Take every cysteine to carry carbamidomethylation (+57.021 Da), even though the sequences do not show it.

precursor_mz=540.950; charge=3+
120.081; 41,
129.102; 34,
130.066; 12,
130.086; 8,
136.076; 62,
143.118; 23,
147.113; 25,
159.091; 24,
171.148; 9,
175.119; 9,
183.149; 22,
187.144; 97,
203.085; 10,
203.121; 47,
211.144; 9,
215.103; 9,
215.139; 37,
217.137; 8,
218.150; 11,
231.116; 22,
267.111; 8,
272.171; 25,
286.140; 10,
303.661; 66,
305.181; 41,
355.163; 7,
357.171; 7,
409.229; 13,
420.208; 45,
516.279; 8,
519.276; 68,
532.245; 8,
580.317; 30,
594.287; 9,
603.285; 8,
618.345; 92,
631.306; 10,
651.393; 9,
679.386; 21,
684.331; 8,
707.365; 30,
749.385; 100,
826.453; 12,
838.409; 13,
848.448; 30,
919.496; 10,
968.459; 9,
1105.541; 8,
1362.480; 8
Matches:
- TLMAVDAAVMVVDSAK (99%)
PTMs: none
Molecular formula: C69H121N17O23S2
Intensity explained: 59%
Backbone bonds with an ion: 12 of 15
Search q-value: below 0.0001
Protein match: Peptide chain release factor 3 (prfC, Q8DV91)
Location: 99-114
Organism: Streptococcus mutans
Precursor neutral mass: 1619.828 Da
Order not fixed by the main ion series: T1-L2, M3-V5
What each peak is:
mz,ion
147.113,y1
218.150,y2
305.181,y3
420.208,y4
519.276,y5
618.345,y6
749.385,y7
848.448,y8
919.496,y9
1105.541,y11
215.139,b2
516.279,b5
631.306,b6
129.102,y1-H2O
130.086,y1-NH3
684.331,b7-H2O
187.144,a2
203.085,int MA
203.121,int VM-CO
215.103,int VD
231.116,int VM
286.140,int AVD

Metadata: The material is from Streptococcus mutans serotype C. Recorded for this sample: material: cytoplasmic membrane; medium: Terleckyj defined medium; genotype: wild type. The proteins underwent trypsin digestion. Note that the instrument was Q Exactive HF.